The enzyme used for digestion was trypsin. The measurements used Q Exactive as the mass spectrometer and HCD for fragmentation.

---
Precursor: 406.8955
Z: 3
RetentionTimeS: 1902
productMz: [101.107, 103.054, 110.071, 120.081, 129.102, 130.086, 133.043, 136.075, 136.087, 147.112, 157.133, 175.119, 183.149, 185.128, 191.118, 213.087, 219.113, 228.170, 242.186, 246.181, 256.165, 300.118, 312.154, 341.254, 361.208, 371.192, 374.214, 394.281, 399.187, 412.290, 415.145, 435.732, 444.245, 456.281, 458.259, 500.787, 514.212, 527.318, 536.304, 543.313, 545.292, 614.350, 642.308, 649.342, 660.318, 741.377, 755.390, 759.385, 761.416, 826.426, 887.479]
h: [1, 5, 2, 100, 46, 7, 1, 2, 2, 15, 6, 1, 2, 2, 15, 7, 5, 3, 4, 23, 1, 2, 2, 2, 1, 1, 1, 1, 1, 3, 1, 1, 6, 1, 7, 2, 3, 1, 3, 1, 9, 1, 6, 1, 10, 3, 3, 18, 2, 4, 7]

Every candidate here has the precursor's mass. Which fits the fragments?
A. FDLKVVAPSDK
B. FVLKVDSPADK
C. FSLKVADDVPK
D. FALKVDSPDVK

FALKVDSPDVK, choice D. Matches (b and y ions) = 2 for A, 2 for B, 4 for C and 13 for D.

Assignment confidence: high, 99%
Identified fragments: 120.081 is imm(F), 129.102 is y1-H2O, 246.181 is y2, 759.385 is y7, 147.112 is y1, 191.118 is a2, 660.318 is y6, 545.292 is y5, 130.086 is y1-NH3, 458.259 is y4, 213.087 is int. PD, 887.479 is y8, 642.308 is y6-H2O, 157.133 is int. AL-CO, 444.245 is y8(2+), 219.113 is b2, 242.186 is int. LK, 412.290 is int. ALKV, 228.170 is y2-H2O, 536.304 is y10(2+), 741.377 is y7-H2O, 312.154 is int. PDV, 300.118 is int. DSP, 761.416 is b7, 341.254 is int. LKV, 500.787 is y9(2+), 185.128 is int. AL, 435.732 is y8-NH3(2+), 415.145 is int. DSPD, 371.192 is y7-H2O(2+), 361.208 is y3, 101.107 is imm(K), 456.281 is int. LKVD, 399.187 is int. VDSP